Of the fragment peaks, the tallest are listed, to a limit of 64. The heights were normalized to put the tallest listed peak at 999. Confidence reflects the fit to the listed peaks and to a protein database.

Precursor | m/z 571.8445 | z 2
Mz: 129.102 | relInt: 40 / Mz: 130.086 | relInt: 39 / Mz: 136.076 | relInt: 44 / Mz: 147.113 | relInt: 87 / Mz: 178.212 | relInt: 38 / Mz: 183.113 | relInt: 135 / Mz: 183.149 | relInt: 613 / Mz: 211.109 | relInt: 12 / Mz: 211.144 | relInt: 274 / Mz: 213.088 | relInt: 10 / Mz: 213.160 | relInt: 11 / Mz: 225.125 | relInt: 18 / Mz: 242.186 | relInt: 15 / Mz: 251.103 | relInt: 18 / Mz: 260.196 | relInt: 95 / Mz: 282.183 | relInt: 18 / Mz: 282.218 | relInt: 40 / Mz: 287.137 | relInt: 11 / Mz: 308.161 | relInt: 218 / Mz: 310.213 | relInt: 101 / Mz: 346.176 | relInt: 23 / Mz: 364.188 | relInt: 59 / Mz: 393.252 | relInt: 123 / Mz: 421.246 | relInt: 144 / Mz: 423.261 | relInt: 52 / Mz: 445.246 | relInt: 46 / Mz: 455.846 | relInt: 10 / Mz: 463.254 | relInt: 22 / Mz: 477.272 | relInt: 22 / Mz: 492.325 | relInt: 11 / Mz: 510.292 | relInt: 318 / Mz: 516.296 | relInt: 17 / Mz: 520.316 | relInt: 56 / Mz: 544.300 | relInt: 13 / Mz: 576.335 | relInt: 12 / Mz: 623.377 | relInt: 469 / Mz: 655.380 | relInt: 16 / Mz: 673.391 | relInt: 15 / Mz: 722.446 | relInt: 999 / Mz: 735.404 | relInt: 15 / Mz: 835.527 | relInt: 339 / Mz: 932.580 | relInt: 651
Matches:
1. (-17.03)-QVPIVISYLK: firm, 99%
Mods: cyclisation to pyroglutamate on the N-terminus; Intensity explained: 95%; Bonds covered: 8 of 9; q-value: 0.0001; Protein: E3 UFM1-protein ligase 1 homolog (LOC113497894, A0A7E5VYR9); Residues: 702-711; Precursor neutral mass: 1141.674 Da
Ions assigned:
y1	147.113
y2	260.196
y3	423.261
y4	510.292
y5	623.377
y6	722.446
y7	835.527
y8	932.580
b2	211.109
b3	308.161
b4	421.246
b5	520.316
y1-H2O	129.102
y1-NH3	130.086
y2-H2O	242.186
a2	183.113
a4	393.252
internal PI-CO	183.149
internal PI	211.144
internal IV	213.160
internal SY	251.103
internal VPI	310.213
internal ISY-H2O	346.176
internal ISY	364.188
internal VISY	463.254
internal ISYL	477.272
internal PIVISY	673.391
imm Y	136.076

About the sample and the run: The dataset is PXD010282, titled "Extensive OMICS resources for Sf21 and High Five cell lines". The study covers Spodoptera frugiperda and Trichoplusia ni. Experimental condition: strain: High Five; material: cells; extract: tryptic peptides, high pH reversed-phase prefractionated; method: MaxQuant Andromeda peak list, HCD FTMS. Digestion: trypsin. Fragment m/z values are singly charged equivalents where a charge could be assigned, and as recorded otherwise.